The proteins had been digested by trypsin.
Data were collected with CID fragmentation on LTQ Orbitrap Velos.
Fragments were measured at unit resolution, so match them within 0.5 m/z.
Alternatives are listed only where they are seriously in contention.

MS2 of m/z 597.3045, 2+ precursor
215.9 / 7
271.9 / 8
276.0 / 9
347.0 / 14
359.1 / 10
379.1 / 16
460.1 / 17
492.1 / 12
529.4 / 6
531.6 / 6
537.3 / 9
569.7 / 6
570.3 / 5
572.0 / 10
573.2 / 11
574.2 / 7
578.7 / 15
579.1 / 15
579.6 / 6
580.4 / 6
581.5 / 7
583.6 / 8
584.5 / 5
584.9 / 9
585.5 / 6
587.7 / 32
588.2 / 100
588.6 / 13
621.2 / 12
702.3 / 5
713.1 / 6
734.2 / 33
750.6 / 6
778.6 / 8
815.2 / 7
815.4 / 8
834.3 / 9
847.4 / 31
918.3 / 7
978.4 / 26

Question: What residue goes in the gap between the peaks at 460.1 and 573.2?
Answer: A difference of 113.1 is observed; it matches leucine or isoleucine (L/I), residue mass 113.1.

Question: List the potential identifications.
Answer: NTMILEICTR 99%

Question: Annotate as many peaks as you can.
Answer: [(215.9, "b2"), (276.0, "y2"), (347.0, "b3"), (379.1, "y3"), (460.1, "b4"), (492.1, "y4"), (573.2, "b5"), (588.2, "prec-H2O^2"), (621.2, "y5"), (702.3, "b6"), (734.2, "y6"), (815.4, "b7"), (847.4, "y7"), (918.3, "b8"), (978.4, "y8")]

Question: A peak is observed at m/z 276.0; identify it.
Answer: m/z 276.0, ion y2, the last 2 residues (TR), charge 1+.

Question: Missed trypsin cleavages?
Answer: Missed sites: 0.

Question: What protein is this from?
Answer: Complement C3 (C3, P01024), residues 1382 to 1391.

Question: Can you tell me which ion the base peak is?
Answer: m/z 588.2 is labelled prec-H2O^2, which refers to the whole peptide after loss of water.